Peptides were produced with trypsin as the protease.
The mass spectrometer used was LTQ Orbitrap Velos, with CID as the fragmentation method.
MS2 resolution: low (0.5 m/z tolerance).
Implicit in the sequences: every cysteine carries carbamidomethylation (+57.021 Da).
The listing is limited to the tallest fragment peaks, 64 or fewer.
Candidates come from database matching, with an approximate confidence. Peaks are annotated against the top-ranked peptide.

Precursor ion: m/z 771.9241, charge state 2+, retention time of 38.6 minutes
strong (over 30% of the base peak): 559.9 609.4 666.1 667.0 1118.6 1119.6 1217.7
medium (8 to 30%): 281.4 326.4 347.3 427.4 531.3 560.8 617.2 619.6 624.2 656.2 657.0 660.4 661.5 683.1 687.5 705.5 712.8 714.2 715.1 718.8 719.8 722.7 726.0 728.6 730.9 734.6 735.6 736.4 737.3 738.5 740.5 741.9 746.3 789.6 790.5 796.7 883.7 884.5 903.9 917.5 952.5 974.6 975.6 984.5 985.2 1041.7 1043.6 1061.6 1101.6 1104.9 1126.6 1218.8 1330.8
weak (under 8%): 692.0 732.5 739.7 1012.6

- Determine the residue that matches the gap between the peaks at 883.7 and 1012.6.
  It works out to 128.9, which fits glutamate (E) (residue mass 129.0).

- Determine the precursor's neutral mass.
  1541.834 Da; that is (m/z − 1.00728) times 2.

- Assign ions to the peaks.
  y13^2 666.1, y11 1118.6, y12^2 609.4, y11 M+1 1119.6, y11^2 559.9, y12 1217.7, y10 1061.6, y9 974.6, y5 531.3, y7 789.6, y14^2 722.7, y6 660.4, b3 326.4, y9 M+1 975.6, y11-NH3 1101.6, y13 1330.8, b9 883.7, y8 917.5, y7 M+1 790.5, y3 347.3, y6 M+1 661.5, y10-H2O 1043.6, y12 M+1 1218.8, b9 M+1 884.5, b10 1012.6

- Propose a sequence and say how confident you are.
  VLLVGSGKEEALGDR
Confidence in the match: high

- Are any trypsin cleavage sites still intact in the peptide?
  1 (after K8).